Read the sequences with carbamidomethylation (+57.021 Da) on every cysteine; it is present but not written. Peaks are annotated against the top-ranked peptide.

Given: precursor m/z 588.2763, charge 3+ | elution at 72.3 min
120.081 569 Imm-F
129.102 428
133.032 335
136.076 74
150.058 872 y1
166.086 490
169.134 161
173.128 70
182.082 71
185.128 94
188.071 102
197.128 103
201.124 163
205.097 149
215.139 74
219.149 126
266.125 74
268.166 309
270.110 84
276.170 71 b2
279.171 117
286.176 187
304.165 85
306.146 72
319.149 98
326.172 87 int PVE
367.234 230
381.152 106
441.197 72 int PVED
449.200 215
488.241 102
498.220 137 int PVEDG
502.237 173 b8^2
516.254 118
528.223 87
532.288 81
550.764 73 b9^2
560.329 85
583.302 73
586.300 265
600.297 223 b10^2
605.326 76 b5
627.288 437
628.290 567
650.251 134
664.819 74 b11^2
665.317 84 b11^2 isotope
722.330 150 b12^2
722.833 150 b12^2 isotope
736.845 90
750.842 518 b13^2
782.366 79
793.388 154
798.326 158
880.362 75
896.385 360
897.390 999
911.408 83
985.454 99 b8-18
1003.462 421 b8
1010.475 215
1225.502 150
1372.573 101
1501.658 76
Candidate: KFTLDCTHPVEDGIM
Match probability: 99%
Modifications: only the fixed ones
Formula: C76H119N19O25S2
Cleavages seen: 9 of 14
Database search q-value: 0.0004
Protein: Large ribosomal subunit protein eL22 (RPL22, P35268)
Species: Homo sapiens
Order not shown by the fragments: K1-F2, T3-D5, C6-H8

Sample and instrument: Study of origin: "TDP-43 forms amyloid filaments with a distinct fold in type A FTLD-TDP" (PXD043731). In terms of species, the sample is from Homo sapiens. The study determines cryo-EM structures of assembled TDP-43 filaments from prefrontal cortex of individuals with type A FTLD-TDP. Mass spectrometry of the sarkosyl-insoluble, pronase-treated filament fraction was used to identify post-translational modifications of assembled TDP-43. The two runs are STAGE-tip fractions of chymotryptic digests; there is no control group. The peptides result from digestion with chymotrypsin. The instrument in this experiment was Orbitrap Eclipse; ions were fragmented by HCD.